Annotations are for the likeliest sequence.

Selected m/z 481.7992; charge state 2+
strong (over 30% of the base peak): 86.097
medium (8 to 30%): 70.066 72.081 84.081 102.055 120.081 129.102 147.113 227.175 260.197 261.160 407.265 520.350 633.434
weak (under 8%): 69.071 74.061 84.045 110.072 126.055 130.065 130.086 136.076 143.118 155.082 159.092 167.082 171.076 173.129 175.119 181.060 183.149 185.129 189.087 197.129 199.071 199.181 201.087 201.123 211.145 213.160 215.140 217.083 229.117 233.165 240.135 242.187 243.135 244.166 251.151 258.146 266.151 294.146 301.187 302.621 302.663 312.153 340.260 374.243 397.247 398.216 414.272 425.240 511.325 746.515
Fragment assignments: 147.113 y1+ +K, 260.197 y2+ +L, 407.265 y3+ +F, 520.350 y4+ +L, 633.434 y5+ +L, 746.515 y6+ +L, 217.083 b2+ +ES, 129.102 y1-H2O+, 130.086 y1-NH3+, 242.187 y2-H2O+, 199.071 b2-H2O+, 312.153 b3-H2O+, 425.240 b4-H2O+, 102.055 a1+, 189.087 a2+, 173.129 internal SL-CO, 199.181 internal LL-CO, 201.123 internal SL, 227.175 internal LL, 233.165 internal LF-CO, 261.160 internal LF, 340.260 internal LLL, 374.243 internal LLF, 84.045 imm E-H2O, 84.081 imm K-NH3, 86.097 imm L/I, 120.081 imm F
Interpretation: ESLLLFLK
Confidence in the match: 0.99
Modifications: none; Calculated monoisotopic mass: 961.5848 Da; Explained intensity: 73%; Backbone bonds with an ion: 6 of 7; From protein: von Willebrand factor A domain containing protein (EmuJ_001168700, A0A068Y018); Residues: 306-313; Taxon: Echinococcus multilocularis; Observed mass: 961.584 Da; Residues the ladder does not order: E1-S2

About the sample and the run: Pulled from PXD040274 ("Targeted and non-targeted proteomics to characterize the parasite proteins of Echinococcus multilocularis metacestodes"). Species sampled: Echinococcus multilocularis. Sample details: material: metacestode vesicle tissue; method: nanoLC C18, Q Exactive, data-dependent label-free. Digestion: trypsin. Fragmentation by HCD.